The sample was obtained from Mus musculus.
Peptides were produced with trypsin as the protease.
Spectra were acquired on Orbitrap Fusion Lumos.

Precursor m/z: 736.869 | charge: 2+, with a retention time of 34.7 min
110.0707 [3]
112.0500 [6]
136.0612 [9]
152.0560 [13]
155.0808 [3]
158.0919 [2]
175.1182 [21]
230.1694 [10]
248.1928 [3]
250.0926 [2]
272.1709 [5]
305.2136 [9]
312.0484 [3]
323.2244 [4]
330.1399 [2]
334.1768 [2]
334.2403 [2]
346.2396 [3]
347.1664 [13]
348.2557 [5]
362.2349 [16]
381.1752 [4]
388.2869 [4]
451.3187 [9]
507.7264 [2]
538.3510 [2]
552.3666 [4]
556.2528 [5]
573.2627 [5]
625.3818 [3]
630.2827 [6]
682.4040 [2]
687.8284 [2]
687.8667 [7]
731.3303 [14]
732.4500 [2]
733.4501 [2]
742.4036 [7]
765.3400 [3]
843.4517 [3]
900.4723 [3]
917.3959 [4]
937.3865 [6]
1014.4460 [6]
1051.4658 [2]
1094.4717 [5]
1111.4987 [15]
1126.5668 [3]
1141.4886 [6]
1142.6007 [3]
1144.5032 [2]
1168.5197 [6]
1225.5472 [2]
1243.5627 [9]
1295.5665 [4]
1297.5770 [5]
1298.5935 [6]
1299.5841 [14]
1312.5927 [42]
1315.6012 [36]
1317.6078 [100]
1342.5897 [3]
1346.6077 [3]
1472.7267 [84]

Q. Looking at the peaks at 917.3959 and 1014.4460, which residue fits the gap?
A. With a residue mass of 97.0528, proline (P) matches the gap of 97.0501.

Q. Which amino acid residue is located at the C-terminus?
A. Arginine, i.e. R.

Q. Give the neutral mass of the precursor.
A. Multiplying (m/z − 1.00728) by 2 gives a neutral mass of 1471.723 Da.

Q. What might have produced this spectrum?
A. (tmtpro)-GPPGETGPEGDR
Estimated probability: 99%

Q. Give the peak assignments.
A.
p+: 1472.7267
y1+: 175.1182
b1+: 362.2349
y11+: 1111.4987
y7+: 731.3303
y3+: 347.1664
cleaved tag: 305.2136
b5+: 742.4036
y10+: 1014.4460
y6+: 630.2827
y5+: 573.2627
y11++: 556.2528
y11-NH3+: 1094.4717
y9+: 917.3959
PPGE internal: 381.1752
b6+: 843.4517
b7+: 900.4723
b9+: 1126.5668
a1+: 334.2403
y1-NH3+: 158.0919
y3-NH3+: 330.1399
y10++: 507.7264